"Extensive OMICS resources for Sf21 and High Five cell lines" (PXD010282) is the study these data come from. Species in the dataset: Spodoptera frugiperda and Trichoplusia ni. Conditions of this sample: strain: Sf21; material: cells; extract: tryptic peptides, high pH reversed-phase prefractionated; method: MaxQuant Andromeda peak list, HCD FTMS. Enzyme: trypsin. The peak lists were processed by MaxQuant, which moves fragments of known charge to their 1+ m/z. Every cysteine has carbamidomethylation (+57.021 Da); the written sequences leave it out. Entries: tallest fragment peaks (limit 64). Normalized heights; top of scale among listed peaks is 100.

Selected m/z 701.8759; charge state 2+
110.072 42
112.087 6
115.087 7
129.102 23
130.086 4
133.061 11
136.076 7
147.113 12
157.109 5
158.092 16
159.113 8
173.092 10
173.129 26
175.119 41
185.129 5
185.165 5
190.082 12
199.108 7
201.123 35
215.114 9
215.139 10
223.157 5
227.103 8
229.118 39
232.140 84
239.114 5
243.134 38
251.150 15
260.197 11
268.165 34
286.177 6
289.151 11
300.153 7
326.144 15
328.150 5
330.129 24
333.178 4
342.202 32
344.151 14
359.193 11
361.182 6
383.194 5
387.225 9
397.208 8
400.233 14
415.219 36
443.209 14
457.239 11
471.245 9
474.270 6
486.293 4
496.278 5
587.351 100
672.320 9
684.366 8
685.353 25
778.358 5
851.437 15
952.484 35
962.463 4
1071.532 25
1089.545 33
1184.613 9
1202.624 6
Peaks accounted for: 110.072 [imm H] | 175.119 [y1] | 201.123 [b2] | 952.484 [y8] | 1089.545 [y9] | 173.129 [a2] | 1071.532 [y9-H2O] | 158.092 [y1-NH3] | 851.437 [y7] | 1184.613 [y10-H2O] | 471.245 [b8++] | 112.087 [imm R-NH3] | 1202.624 [y10] | 157.109 [y1-H2O]
Sequence: TVLHTNQFSVTR 0.99
Molecular formula: C61H99N19O19
Precursor mass error: +0.6 ppm
Share of listed intensity explained: 28%
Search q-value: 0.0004
Order taken from the database: T1-V2, N6-F8, S9-T11